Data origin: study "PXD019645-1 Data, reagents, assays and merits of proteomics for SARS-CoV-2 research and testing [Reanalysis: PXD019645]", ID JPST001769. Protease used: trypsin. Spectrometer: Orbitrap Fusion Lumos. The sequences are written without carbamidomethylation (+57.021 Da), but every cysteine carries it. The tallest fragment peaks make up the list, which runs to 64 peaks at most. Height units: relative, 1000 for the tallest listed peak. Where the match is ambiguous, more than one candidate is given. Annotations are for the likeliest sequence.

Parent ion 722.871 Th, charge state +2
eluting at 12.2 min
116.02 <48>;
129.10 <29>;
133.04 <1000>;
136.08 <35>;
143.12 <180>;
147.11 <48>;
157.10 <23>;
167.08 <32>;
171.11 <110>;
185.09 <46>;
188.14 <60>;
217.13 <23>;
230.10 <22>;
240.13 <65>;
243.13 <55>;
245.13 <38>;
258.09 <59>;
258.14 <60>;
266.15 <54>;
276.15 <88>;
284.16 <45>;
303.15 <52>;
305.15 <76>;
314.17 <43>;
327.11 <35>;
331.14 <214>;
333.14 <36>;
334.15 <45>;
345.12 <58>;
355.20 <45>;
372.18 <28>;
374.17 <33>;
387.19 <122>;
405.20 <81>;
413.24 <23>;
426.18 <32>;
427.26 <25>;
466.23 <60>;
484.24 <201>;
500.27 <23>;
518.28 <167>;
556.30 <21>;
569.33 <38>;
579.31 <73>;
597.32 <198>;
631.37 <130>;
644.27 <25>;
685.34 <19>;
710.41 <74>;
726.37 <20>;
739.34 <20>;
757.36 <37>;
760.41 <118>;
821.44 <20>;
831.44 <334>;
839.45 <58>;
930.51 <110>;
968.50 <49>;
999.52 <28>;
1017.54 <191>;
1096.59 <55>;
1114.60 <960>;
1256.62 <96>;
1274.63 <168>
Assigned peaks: y1-H2O at 129.10, immonium C(cam) at 133.04, a2 at 143.12, y1 at 147.11, internal PS-CO at 157.10, internal PS-H2O at 167.08, b2 at 171.11, internal PS at 185.09, internal CP-CO at 230.10, internal EI at 243.13, internal CP at 258.09, y2-H2O at 258.14, internal PSV-H2O at 266.15, y2 at 276.15, internal PSV at 284.16, a3 at 303.15, internal AEI at 314.17, internal CPS-H2O at 327.11, b3 at 331.14, internal CPS at 345.12, internal PSVA at 355.20, internal IEE at 372.18, y3-H2O at 387.19, y3 at 405.20, internal VAEI at 413.24, internal PSVAE at 484.24, y4-H2O at 500.27, y4 at 518.28, internal PSVAEI at 597.32, y5 at 631.37, b7 at 685.34, y6 at 760.41, y7 at 831.44, y8 at 930.51, y9 at 1017.54, y10-H2O at 1096.59, y10 at 1114.60, y11-H2O at 1256.62, y11 at 1274.63
Proposed sequence: GLCPSVAEIIEEK (99%)
Chemical formula: C62H105N15O22S; Calculated mass: 1443.7279 Da; Explained intensity: 84%; Order taken from the database: G1-L2